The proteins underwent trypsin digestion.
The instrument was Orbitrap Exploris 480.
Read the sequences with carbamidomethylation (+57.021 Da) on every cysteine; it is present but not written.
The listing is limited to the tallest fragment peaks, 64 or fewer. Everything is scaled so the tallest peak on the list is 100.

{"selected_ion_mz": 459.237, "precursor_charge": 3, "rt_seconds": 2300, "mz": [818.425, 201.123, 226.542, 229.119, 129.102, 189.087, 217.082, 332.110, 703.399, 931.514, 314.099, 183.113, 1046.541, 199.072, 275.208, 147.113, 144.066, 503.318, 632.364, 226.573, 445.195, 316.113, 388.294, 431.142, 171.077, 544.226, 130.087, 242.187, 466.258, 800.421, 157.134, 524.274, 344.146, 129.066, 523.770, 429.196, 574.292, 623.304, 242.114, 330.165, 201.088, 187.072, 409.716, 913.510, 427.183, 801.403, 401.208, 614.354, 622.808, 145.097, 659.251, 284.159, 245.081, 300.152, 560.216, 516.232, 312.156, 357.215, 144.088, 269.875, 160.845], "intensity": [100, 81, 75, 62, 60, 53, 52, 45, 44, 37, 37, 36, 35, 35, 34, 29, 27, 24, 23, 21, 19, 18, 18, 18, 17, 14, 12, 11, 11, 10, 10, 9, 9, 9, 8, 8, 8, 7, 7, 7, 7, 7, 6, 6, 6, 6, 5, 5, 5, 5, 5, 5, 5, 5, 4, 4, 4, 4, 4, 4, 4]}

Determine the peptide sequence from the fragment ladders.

The precursor ion (m/z 459.237, charge 3+) has a neutral mass of 1374.689 Da.

From the C-terminus, the y series, with water plus one proton (19.018) as its origin:
y1 147.113: +128.095 = K
y2 275.208: +128.095 = K
y3 388.294: +113.086 = L/I
y4 503.318: +115.024 = D
y5 632.364: +129.046 = E
y6 703.399: +71.035 = A
y7 818.425: +115.026 = D
y8 931.514: +113.089 = L/I
y9 1046.541: +115.027 = D
Taking the last y ion from MH+ leaves 329.16 = a gap, left open

Beginning at a proton (1.007), read the b ions from the N-terminus:
b2 229.119: +228.112 = a gap that could be D + L/I, or E + V, or M + P
b3 330.165: +101.046 = T
b4 445.195: +115.030 = D

Together the steps give [228.112 Da]TDLDAEDLKK, with each open stretch written as its mass. I and L are not distinguished.

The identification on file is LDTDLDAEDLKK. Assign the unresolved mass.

228.112: LD, 228.111 by calculation
The whole peptide comes to 1374.688 Da, against 1374.689 measured.

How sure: 99%
Identified fragments: [(129.102, "y1-18"), (130.087, "y1-17"), (147.113, "y1"), (187.072, "DA internal"), (189.087, "DT-28 internal"), (199.072, "DT-18 internal"), (201.088, "AE internal"), (201.123, "a2"), (217.082, "DT internal"), (229.119, "b2"), (242.187, "LK internal"), (275.208, "y2"), (312.156, "b3-18"), (314.099, "DTD-18 internal"), (316.113, "DAE internal"), (330.165, "b3"), (332.110, "DTD internal"), (344.146, "DLD internal"), (357.215, "DLK internal"), (388.294, "y3"), (401.208, "y7-17^2"), (409.716, "y7^2"), (427.183, "b4-18"), (429.196, "LDAE internal"), (431.142, "DAED internal"), (445.195, "b4"), (466.258, "y8^2"), (503.318, "y4"), (523.770, "y9^2"), (524.274, "y9^2 isotope"), (574.292, "y10^2"), (614.354, "y5-18"), (622.808, "y11-18^2"), (623.304, "y11-17^2"), (632.364, "y5"), (703.399, "y6"), (800.421, "y7-18"), (801.403, "y7-17"), (818.425, "y7"), (913.510, "y8-18"), (931.514, "y8"), (1046.541, "y9")]